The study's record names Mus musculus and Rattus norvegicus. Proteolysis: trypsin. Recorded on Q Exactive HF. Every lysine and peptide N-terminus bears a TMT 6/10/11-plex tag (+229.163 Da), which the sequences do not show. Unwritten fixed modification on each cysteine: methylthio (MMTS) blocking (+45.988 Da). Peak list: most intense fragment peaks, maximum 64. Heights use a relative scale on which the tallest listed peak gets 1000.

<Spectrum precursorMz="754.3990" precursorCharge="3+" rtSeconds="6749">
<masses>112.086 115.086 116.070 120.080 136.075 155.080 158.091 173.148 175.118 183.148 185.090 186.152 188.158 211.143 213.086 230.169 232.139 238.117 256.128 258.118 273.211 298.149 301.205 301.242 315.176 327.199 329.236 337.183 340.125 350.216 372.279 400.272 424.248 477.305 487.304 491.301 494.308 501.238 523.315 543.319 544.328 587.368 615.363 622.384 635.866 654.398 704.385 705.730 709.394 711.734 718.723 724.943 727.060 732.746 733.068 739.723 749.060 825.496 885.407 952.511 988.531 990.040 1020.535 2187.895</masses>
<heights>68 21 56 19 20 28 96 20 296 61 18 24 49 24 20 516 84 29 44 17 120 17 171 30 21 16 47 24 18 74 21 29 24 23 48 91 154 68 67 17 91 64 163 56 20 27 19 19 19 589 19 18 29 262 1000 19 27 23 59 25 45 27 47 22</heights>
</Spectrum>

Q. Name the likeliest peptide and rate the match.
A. AVSGAPLRPGTVLGTM[Oxidation]EM[Oxidation]GR
Est. probability: 0.99

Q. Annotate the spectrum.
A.
R-NH3 immonium 112.086
y1-NH3 158.091
y1 175.118
tag ion 230.169
y2 232.139
int. PGT-H2O 238.117
int. PGT 256.128
a1 273.211
b1 301.205
y3-CH4SO 315.176
a2 372.279
b2 400.272
b3 487.304
b8^2+ 491.301
b4 544.328
a5 587.368
b5 615.363
b13^2+ 724.943
p-CH4SO^3+ 733.068
b7 825.496

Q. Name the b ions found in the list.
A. b1, b2, b3, b4, b5, b7, b8 and b13.

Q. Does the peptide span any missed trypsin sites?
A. No site was missed.

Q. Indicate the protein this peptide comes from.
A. Aflatoxin B1 aldehyde reductase member 2 (Akr7a2, Q8CG45, Rattus norvegicus), residues 38 to 57.